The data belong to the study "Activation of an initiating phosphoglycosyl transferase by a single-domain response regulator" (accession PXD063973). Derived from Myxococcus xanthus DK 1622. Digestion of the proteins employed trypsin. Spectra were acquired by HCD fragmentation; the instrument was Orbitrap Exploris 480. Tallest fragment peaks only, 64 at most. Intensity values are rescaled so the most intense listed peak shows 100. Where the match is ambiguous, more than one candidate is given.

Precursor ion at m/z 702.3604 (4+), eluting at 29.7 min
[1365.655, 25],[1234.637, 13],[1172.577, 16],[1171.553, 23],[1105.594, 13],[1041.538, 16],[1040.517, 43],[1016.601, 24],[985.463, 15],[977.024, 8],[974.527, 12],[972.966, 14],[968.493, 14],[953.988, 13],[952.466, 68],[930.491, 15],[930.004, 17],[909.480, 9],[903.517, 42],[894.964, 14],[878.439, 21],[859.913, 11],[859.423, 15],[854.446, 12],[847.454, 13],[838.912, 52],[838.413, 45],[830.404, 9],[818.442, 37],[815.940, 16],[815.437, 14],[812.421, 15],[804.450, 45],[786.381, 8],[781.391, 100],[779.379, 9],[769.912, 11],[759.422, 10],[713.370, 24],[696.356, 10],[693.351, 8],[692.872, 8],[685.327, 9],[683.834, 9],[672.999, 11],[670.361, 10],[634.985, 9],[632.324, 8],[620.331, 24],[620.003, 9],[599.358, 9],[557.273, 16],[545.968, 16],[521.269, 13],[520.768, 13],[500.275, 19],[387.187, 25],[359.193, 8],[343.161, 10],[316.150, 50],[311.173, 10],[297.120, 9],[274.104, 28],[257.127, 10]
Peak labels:
257.127,y2 +HT
557.273,y5 +ATQ
670.361,y6 +I
854.446,y8 +PS
968.493,y9 +N
713.370,y13^2
769.912,y14^2 +L
818.442,y15^2 +P
545.968,y15^3
759.422,y21^3
812.421,b7
1040.517,b9 +LD
520.768,b9^2
1171.553,b10 +M
977.024,b17^2
521.269,b9^2 M+1
Candidates, best first:
* MENRPLALDMPLSELKNPSIATQHT	highly likely, 90%
Calculated mass: 2805.4153 Da
Bond coverage: 11 of 24
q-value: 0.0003
From protein: Molybdopterin oxidoreductase, iron-sulfur binding subunit (MXAN_6079, Q1CZF9)
Precursor neutral mass: 2805.412 Da